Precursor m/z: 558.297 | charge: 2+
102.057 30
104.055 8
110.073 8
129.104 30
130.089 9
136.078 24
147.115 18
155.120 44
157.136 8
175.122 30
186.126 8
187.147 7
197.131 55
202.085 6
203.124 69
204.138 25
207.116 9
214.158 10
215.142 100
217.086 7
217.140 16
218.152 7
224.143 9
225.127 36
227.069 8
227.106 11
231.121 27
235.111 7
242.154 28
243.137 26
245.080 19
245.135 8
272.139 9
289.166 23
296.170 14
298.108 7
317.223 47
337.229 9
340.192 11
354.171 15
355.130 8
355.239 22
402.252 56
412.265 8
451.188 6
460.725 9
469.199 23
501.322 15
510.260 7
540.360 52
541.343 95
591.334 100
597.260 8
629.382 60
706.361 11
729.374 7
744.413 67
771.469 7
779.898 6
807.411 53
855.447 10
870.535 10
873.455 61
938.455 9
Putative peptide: ELEDAGVINR (confidence 0.99)
Molecular formula: C46H78N14O18
Bonds covered: 7 of 9
From protein: Transcriptional regulator (ytcD, A0A1D2KGF9)
Protein positions: 56-65
Taxon: Brochothrix thermosphacta
Measured neutral mass: 1114.579 Da
Fragment annotation:
102.057	a1
175.122	y1
215.142	a2
225.127	b2-H2O
243.137	b2
272.139	y2-NH3
289.166	y2
354.171	b3-H2O
402.252	y3
469.199	b4-H2O
501.322	y4
597.260	b6-H2O
629.382	y6
744.413	y7
855.447	y8-H2O
873.455	y8

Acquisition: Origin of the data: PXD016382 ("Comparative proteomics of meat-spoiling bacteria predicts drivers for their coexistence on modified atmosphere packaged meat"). Sample details: material: bacterial cells; medium: meat simulation medium; time: exponential growth phase. The protease here was trypsin. MS2 spectra: HCD, acquired on Q Exactive HF-X.